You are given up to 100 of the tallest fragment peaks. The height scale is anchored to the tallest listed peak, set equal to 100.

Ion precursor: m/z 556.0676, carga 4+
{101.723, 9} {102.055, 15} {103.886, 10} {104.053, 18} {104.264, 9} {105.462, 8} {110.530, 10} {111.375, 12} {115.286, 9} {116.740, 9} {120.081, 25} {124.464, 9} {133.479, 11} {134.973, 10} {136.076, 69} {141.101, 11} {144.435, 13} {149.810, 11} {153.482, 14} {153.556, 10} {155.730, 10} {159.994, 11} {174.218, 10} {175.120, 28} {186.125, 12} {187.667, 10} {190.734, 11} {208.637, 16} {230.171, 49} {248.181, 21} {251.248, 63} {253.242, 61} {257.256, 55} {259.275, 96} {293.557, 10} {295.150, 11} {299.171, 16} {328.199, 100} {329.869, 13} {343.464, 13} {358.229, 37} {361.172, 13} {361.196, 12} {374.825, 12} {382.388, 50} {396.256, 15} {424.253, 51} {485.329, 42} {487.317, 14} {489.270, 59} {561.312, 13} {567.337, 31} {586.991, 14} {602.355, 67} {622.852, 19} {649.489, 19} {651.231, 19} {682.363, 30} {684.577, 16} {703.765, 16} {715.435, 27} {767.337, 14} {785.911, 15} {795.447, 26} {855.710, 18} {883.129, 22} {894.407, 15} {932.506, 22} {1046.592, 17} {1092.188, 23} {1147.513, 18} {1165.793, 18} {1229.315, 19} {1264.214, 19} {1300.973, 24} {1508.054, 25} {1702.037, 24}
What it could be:
  (tmt)-QMLIAVQYLHLN(deam)GVVHR (very strong, 99%)
Modified residues: a TMT 6/10/11-plex tag on the N-terminus and deamidation on N12; Molecular formula: C98[13C]4H166N27[15N]O25S; Calculated mass: 2220.2404 Da; Mass error: +0.4 ppm; Matched intensity: 27%; Protein: Calcium/calmodulin-dependent protein kinase type IV (MGAL_10B034650, A0A8B6F0Y2); Position in protein: 124-140; Measured neutral mass: 2220.241 Da
Matched peaks: 136.076 is imm Y, 602.355 is b3, 489.270 is b2, 230.171 is intact tag, 358.229 is b1, 567.337 is y5, 682.363 is y6, 175.120 is y1, 715.435 is b4, 795.447 is y7, 932.506 is y8, 104.053 is imm M, 299.171 is int(AVQ), 295.150 is y2-NH3

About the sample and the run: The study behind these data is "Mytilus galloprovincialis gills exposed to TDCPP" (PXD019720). Organism: Mytilus galloprovincialis. Conditions of this sample: run type: fraction series; material: gills; mixed conditions: control, solvent control (acetone) and TDCPP 10 µg/L at 7 and 28 days; extract: high pH reversed-phase peptide fraction; fraction: fraction 8. Protease for the digest: trypsin. Spectra from LTQ Orbitrap Elite.